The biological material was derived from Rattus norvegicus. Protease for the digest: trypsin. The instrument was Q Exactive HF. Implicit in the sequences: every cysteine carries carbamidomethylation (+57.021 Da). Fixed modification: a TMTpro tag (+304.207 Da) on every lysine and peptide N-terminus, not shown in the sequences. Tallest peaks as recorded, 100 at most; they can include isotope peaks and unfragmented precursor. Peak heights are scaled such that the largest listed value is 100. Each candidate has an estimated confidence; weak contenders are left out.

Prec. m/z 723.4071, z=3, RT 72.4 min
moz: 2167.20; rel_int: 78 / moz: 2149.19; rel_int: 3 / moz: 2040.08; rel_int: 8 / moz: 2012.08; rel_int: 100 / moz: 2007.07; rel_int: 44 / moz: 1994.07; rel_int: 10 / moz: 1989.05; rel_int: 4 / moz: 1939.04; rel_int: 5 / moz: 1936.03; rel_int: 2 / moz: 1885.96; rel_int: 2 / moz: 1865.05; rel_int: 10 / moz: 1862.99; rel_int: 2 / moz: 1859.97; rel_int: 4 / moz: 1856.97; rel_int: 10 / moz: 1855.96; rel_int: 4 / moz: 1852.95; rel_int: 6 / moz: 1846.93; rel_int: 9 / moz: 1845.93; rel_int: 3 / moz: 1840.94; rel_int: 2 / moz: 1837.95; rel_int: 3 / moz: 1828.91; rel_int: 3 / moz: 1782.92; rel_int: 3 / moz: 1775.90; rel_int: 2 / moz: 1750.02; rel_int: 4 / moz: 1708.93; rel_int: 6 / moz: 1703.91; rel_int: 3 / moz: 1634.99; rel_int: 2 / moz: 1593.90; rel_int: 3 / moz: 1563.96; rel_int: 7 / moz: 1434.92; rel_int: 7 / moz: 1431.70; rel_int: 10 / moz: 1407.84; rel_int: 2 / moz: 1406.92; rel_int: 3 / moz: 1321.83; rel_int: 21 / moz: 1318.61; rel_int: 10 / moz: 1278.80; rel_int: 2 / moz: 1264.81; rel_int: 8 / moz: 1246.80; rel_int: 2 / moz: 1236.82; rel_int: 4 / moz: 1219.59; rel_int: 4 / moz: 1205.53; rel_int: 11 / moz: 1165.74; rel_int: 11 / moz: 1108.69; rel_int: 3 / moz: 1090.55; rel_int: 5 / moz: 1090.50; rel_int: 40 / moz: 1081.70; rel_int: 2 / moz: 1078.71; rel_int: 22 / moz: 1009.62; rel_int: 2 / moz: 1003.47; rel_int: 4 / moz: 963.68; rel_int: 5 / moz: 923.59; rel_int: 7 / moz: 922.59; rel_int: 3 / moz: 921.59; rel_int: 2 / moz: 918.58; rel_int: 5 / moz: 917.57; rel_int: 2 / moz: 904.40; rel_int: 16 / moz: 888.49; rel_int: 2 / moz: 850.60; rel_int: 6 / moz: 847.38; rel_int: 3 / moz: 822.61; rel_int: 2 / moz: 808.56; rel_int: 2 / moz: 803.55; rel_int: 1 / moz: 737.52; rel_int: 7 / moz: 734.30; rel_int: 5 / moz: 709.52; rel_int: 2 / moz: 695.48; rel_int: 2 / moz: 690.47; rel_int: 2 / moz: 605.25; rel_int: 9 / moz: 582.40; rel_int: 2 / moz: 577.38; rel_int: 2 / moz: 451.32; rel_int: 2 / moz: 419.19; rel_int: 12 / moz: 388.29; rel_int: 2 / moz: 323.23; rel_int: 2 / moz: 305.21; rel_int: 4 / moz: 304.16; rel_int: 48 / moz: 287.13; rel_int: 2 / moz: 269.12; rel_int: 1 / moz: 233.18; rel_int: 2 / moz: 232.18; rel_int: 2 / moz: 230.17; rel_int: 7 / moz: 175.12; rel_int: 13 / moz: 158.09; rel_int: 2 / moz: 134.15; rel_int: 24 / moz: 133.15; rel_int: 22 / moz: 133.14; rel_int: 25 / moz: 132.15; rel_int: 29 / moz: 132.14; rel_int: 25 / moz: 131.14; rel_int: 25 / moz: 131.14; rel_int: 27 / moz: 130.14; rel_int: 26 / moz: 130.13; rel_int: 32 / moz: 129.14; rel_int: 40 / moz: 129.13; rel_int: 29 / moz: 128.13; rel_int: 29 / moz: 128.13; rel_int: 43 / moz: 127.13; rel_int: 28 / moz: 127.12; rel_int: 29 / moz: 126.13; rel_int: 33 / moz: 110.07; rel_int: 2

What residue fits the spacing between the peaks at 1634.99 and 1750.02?
Gap 115.03: aspartate (D), residue mass 115.03.

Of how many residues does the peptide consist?
14 residues long.

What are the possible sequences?
- KILDSVGIEADDER (99%)

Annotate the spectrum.
304.16  y2
128.13  tag reporter
129.14  tag reporter
1090.50  y10
126.13  tag reporter
130.13  tag reporter
129.13  tag reporter
132.15  tag reporter
127.12  tag reporter
128.13  tag reporter
127.13  tag reporter
131.14  tag reporter
130.14  tag reporter
133.14  tag reporter
131.14  tag reporter
132.14  tag reporter
134.15  tag reporter
133.15  tag reporter
1078.71  b4
1321.83  b7
904.40  y8
175.12  y1
419.19  y3
1165.74  b5
1205.53  y11
1318.61  y12
1865.05  b12
1431.70  y13
605.25  y5
1264.81  b6
1563.96  b9
1434.92  b8
737.52  b1
850.60  b2
734.30  y6
963.68  b3
1236.82  a6
1750.02  b11
305.21  tag ion
1003.47  y9
1406.92  a8
847.38  y7
822.61  a2
709.52  a1
287.13  y2-NH3
158.09  y1-NH3
1246.80  b6-H2O
1634.99  b10

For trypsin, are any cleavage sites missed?
n = 1; after K1.

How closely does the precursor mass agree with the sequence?
With a calculated m/z of 723.4067, the error comes to +0.6 ppm.

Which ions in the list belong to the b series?
b1, b2, b3, b4, b5, b6, b7, b8, b9, b10, b11 and b12.

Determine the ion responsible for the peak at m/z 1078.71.
The ion b4 gives the peak at m/z 1078.71; it corresponds to the first 4 residues (KILD), charge 1+.